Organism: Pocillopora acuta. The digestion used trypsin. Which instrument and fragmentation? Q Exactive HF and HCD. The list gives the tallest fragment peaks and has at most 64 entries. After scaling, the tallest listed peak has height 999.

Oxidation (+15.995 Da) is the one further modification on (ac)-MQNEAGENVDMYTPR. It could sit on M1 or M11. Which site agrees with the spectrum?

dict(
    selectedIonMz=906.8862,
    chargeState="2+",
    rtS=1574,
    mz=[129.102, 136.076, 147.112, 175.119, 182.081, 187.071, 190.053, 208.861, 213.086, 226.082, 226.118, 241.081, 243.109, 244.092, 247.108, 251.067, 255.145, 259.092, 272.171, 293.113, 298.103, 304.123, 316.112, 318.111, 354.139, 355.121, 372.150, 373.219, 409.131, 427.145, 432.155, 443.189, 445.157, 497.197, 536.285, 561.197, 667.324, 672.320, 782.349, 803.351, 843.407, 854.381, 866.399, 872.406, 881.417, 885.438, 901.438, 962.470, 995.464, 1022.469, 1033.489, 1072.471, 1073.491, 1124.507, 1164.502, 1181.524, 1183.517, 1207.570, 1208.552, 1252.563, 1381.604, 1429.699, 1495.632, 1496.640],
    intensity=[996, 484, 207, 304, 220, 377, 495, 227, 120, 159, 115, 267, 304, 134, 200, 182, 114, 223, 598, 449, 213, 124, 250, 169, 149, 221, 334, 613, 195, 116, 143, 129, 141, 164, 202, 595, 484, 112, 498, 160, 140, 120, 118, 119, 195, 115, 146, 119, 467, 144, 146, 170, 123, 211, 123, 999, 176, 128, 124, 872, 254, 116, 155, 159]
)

The position is M1, as in (ac)-M(ox)QNEAGENVDMYTPR. When tested against b4 at 561.197, y10 at 1181.524 and y11 at 1252.563, the placement at M1 holds and the placement at M11 does not.

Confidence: fairly high
Marked peaks: y1 at 175.119, y2 at 272.171, y3 at 373.219, y4 at 536.285, y5 at 667.324, y6 at 782.349, y7 at 881.417, y8 at 995.464, y9 at 1124.507, y10 at 1181.524, y11 at 1252.563, y12 at 1381.604, y13 at 1495.632, b1 at 190.053, b2 at 318.111, b3 at 432.155, b4 at 561.197, y2-17 at 255.145, y10-17 at 1164.502, y14-18^2 at 803.351, b4-64 at 497.197, int. GE at 187.071, int. NE-18 at 226.082, int. QN at 243.109, int. NE at 244.092, int. QNE-18 at 354.139, int. QNE at 372.150, int. QNEA at 443.189, imm. Y at 136.076, y13 M+1 at 1496.640